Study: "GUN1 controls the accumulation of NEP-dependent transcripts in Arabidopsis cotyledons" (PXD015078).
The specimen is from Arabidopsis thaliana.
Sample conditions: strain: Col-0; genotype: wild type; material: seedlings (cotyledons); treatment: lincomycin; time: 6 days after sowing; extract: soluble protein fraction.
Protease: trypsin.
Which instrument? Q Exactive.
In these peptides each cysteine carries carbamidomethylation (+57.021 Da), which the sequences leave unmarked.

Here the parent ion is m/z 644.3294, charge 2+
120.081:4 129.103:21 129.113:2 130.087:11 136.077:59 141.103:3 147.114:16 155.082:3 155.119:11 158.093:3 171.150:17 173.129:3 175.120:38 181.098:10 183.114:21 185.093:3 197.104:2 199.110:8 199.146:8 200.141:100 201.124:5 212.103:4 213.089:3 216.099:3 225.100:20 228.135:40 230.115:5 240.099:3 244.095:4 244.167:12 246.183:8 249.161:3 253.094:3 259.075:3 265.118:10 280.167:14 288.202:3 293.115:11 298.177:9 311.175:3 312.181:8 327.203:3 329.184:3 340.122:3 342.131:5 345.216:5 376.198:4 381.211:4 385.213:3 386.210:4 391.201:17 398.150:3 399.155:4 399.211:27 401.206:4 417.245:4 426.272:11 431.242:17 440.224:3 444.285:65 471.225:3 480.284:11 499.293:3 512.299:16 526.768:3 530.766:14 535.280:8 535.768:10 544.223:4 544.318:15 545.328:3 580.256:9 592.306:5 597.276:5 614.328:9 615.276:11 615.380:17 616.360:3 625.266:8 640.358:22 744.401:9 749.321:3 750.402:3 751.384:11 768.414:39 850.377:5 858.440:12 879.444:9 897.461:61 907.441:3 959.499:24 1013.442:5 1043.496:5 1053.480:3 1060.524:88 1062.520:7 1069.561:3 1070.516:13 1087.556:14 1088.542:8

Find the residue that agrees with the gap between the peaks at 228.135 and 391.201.
The spacing of 163.066 matches tyrosine (Y), whose residue mass is 163.063.

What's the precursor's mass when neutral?
With 1.00728 as the proton mass, (m/z − 1.00728) × 2 = 1286.644 Da.

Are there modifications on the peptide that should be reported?
Negative.

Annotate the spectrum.
175.120: y1+, 312.181: y2+, 399.211: y3+, 512.299: y4+, 640.358: y5+, 768.414: y6+, 897.461: y7+, 1060.524: y8+, 530.766: y8++, 228.135: b2+, 391.201: b3+, 158.093: y1-NH3+, 750.402: y6-H2O+, 751.384: y6-NH3+, 376.198: y6-NH3++, 879.444: y7-H2O+, 440.224: y7-H2O++, 1043.496: y8-NH3+, 200.141: a2+, 173.129: internal LS-CO, 183.114: internal LS-H2O, 197.104: internal SH-CO, 201.124: internal LS, 225.100: internal SH, 265.118: internal YE-CO, 293.115: internal YE, 311.175: internal QLS-H2O, 329.184: internal QLS, 129.113: imm. R, 136.077: imm. Y

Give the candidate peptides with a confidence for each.
NLYEQQLSHR (high)

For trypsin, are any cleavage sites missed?
It has none.

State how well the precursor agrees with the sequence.
The m/z should be 644.3257 in theory, so the error is +5.8 ppm.

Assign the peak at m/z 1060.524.
Identity of m/z 1060.524: y8+ - the last 8 residues (YEQQLSHR), charge 1+.